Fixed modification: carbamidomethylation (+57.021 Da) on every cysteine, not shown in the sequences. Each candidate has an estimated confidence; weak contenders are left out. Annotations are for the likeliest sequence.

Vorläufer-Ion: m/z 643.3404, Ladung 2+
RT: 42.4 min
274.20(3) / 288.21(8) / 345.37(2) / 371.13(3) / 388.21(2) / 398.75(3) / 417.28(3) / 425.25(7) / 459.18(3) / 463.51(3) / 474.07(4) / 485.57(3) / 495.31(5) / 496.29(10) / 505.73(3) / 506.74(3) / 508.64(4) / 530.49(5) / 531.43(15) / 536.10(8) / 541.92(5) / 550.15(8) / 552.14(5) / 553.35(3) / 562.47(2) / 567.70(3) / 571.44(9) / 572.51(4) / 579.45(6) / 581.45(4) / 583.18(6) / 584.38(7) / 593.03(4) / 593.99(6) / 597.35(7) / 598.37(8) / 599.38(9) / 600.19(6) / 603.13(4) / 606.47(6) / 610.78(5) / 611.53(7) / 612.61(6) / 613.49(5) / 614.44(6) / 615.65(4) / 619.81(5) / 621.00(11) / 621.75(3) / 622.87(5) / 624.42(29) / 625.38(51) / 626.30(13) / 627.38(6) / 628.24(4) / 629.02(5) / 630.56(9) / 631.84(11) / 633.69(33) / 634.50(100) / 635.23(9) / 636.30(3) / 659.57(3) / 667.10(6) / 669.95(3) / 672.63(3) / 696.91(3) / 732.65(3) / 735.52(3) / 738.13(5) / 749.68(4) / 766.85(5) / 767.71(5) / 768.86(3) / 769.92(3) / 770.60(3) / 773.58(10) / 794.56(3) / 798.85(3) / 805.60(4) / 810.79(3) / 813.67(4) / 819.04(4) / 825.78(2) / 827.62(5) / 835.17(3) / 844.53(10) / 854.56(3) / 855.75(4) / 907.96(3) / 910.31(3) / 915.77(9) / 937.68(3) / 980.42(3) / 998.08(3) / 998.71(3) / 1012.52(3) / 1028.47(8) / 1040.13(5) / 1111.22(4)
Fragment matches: 288.21: y2+, 417.28: y3+, 531.43: y4+, 773.58: y6+, 844.53: y7+, 915.77: y8+, 1028.47: y9+, 998.71: b9+, 425.25: b4-NH3+, 495.31: b5-H2O+, 496.29: b5-NH3+, 624.42: b6-H2O+, 625.38: b6-NH3+, 634.50: prec-H2O++, 635.23: prec-NH3++, 626.30: b6-NH3+ M+1
Leading candidate: QEIAAELNELR
Conf.: 99%
Elemental formula: C54H92N16O20; Calculated mass: 1284.6674 Da; Explained intensity: 42%; Backbone bonds with an ion: 7 of 10; Taxon: Trypanosoma brucei; Precursor neutral mass: 1284.666 Da

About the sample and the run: Sampled organism(s): Trypanosoma brucei. The sample: material: bloodstream-form cells, affinity-purified protein complexes; extract: tandem affinity purification eluate. Cleavage enzyme: trypsin. Spectra were recorded on LTQ Orbitrap using CID fragmentation. Fragment masses are of low resolution, good to about 0.5 m/z.